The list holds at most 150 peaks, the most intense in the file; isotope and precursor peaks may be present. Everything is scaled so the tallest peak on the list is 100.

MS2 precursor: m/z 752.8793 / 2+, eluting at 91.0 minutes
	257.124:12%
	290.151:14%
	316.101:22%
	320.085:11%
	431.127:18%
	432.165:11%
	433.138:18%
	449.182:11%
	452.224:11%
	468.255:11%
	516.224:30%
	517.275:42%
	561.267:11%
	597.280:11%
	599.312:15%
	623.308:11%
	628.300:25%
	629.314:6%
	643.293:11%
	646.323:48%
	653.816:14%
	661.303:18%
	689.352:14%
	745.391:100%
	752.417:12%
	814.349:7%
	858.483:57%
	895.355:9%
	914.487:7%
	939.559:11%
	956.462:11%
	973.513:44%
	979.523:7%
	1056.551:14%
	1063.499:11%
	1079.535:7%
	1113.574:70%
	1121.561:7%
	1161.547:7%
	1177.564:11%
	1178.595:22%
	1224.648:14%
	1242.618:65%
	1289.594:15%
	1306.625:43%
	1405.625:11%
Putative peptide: VVEGM[Oxidation]DIVENLDR
Confidence: good
Competing matches: none
Elemental formula: C62H105N17O24S | Backbone bonds with an ion: 8 of 12 | Observed mass: 1503.744 Da
Assignments: 745.391 y6, 1113.574 y10-CH4SO, 1242.618 y11-CH4SO, 858.483 y7, 646.323 y5, 973.513 y8, 1306.625 y11, 517.275 y4, 628.300 y5-H2O, 1289.594 y11-NH3, 290.151 y2, 653.816 y11 2+, 1056.551 y9-CH4SO, 956.462 y8-NH3, 1177.564 y10

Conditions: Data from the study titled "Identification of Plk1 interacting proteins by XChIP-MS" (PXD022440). Taxon: Xenopus laevis. Conditions of this sample: material: chromatin immunoprecipitate from sperm nuclei replicated in egg extract; extract: formaldehyde cross-linked chromatin immunoprecipitation, in-gel tryptic digest. Protease: trypsin. Source instrument: TripleTOF 4600.